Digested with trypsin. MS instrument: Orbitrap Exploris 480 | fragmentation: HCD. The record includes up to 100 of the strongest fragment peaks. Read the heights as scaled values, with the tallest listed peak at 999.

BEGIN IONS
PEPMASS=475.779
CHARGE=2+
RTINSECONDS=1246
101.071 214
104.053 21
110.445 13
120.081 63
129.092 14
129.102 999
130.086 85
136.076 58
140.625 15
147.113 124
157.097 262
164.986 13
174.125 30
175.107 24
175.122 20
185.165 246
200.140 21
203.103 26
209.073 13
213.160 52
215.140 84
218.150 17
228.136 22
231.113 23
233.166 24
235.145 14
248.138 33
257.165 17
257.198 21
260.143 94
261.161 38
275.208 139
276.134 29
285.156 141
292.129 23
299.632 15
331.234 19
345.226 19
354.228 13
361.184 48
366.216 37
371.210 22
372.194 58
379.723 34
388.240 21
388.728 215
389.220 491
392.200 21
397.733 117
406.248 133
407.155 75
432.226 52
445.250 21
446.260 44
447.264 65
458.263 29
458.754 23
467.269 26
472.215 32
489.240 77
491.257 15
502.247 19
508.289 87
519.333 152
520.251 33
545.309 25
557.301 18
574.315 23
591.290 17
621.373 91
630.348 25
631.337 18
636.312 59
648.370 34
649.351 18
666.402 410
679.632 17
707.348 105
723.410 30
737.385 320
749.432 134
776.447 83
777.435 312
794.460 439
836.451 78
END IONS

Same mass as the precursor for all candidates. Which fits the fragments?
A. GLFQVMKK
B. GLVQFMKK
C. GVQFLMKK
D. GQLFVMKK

The answer is C. The matched b and y ions number 5 for A, 5 for B, 12 for C and 5 for D.

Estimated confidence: 0.99
Fragment assignments:
y1	147.11
y2	275.21
y3	406.25
y4	519.33
y5	666.40
y6	794.46
y6++	397.73
y7++	447.26
b2	157.10
b3	285.16
b4	432.23
b5	545.31
y1-NH3	130.09
y2-H2O	257.20
y3-H2O	388.24
y3-NH3	389.22
y6-NH3	777.44
a2	129.10
p-NH3++	467.27
internal VQ-CO	200.14
internal VQ	228.14
internal FL-CO	233.17
internal QF-CO	248.14
internal MK	260.14
internal FL	261.16
internal QF	276.13
internal FLM	392.20
imm(Q)	101.07
imm(M)	104.05
imm(F)	120.08
Probable second peptide in the scan: IVYQDLAK [z=2] - b2 213.16, y2 218.15, y3 331.23, y4 446.26, y6 737.39, y7 836.45